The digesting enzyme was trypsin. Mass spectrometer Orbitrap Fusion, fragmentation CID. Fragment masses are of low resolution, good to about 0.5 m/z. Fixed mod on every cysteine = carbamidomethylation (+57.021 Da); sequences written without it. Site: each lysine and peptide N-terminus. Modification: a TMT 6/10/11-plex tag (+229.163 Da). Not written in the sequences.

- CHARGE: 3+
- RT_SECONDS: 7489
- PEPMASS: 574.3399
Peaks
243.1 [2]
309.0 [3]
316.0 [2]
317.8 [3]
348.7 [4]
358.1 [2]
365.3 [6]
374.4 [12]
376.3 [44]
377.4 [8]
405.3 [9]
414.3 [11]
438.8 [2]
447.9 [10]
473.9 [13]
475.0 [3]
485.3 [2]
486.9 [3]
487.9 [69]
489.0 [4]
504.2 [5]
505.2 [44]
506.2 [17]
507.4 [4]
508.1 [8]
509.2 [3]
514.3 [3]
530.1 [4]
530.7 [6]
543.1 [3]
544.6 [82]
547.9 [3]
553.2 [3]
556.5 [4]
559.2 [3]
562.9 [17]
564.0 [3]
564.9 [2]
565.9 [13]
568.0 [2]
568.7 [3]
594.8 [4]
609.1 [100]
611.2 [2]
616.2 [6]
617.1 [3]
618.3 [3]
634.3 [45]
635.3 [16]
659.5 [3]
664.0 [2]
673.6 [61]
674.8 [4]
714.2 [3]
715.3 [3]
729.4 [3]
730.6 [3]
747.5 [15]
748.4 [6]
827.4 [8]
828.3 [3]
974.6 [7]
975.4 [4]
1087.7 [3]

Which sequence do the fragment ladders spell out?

With a charge of 3+, the precursor at m/z 574.3399 amounts to 1719.998 Da as a neutral molecule.

Start at 19.018 (water plus a proton) and follow the y series from the C-terminus:
y1 376.3: +357.3 = K(+229.16)
y2 505.2: +128.9 = E
y3 634.3: +129.1 = E
y4 747.5: +113.2 = L/I
From the last y ion to the intact peptide (MH+): 973.5 = residues not identified by this step

b ions in order from the N-terminus, measured from a proton (1.007):
b2 514.3: +513.3 = perhaps F + H, or H + M(+15.99), or Q + R, after taking off the terminal +229.16 (order unknown)
b4 714.2: +199.9 = perhaps A + E, or L/I + S, or T + V (order unknown)
b5 827.4: +113.2 = L/I
b6 974.6: +147.2 = F
b7 1087.7: +113.1 = L/I
Subtract the last b ion from the whole peptide (MH+, less water): 615.3 = residues not identified by this step

From these steps alone: [gap 513.3][gap 199.9]LFLEEK. Leu and Ile weigh the same, so both are written L.

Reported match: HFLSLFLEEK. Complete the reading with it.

- [+229.1629]-HF: calculated 513.290, observed 513.3
- LS: calculated 200.116, observed 199.9
Its calculated mass is 1719.997 Da, and the precursor gives 1719.998.

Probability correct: 99%
Explained peaks: 374.4 (y4^2) | 376.3 (y1) | 377.4 (y1 isotope) | 405.3 (b5-18^2) | 414.3 (b5^2) | 447.9 (y5^2) | 487.9 (b6^2) | 505.2 (y2) | 506.2 (y2 isotope) | 514.3 (b2) | 544.6 (b7^2) | 547.9 (y7^2) | 609.1 (b8^2) | 634.3 (y3) | 635.3 (y3 isotope) | 673.6 (b9^2) | 714.2 (b4) | 729.4 (y4-18) | 747.5 (y4) | 748.4 (y4 isotope) | 827.4 (b5) | 828.3 (b5 isotope) | 974.6 (b6) | 975.4 (b6 isotope) | 1087.7 (b7)